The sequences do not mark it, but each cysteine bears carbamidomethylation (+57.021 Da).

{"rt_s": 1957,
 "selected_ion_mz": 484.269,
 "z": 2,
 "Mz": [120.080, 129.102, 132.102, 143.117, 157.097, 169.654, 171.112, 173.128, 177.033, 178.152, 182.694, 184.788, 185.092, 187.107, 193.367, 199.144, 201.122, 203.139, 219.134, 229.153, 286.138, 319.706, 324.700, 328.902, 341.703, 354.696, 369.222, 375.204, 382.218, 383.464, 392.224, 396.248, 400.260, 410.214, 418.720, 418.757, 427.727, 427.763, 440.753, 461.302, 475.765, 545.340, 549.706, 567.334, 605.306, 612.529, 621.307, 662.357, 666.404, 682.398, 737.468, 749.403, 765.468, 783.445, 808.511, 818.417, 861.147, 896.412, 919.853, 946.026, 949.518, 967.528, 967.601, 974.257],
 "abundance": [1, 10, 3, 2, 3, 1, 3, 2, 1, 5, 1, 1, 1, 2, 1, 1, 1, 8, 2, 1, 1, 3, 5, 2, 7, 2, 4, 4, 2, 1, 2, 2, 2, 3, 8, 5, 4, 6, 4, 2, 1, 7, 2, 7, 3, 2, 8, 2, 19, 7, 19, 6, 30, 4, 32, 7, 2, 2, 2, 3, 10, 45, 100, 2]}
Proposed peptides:
1) SPTHGLRSL (0.99)
Elemental formula: C41H70N14O13
Explained intensity: 25%
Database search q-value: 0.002
Neutral mass: 966.523 Da
Residues the ladder does not order: G5-R7
Ions assigned:
- p, 967.528
- b(8)^2, 418.720
- y(5), 545.340
- b(8)-H2O, 818.417
- y(6), 682.398
- y(6)^2, 341.703
- b(7), 749.403
- y(7), 783.445
- y(8)^2, 440.753
- b(7)^2, 375.204
- y(1), 132.102
- a(2), 157.097
- y(2), 219.134
- y(7)^2, 392.224
- y(2)-H2O, 201.122
- b(3), 286.138
- b(2), 185.092

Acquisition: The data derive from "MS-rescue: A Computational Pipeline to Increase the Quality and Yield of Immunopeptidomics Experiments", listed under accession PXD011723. Source organism: Homo sapiens. Sample conditions: strain: Jurkat; material: cells; health: T-cell acute lymphoblastic leukemia; treatment: lysis with sodium deoxycholate; dose: 0.25% (w/v); extract: HLA class I immunoprecipitation (W6/32); fraction: pooled even fractions. Note that the peptides were measured with no protease digestion. The data come from Orbitrap Fusion Lumos.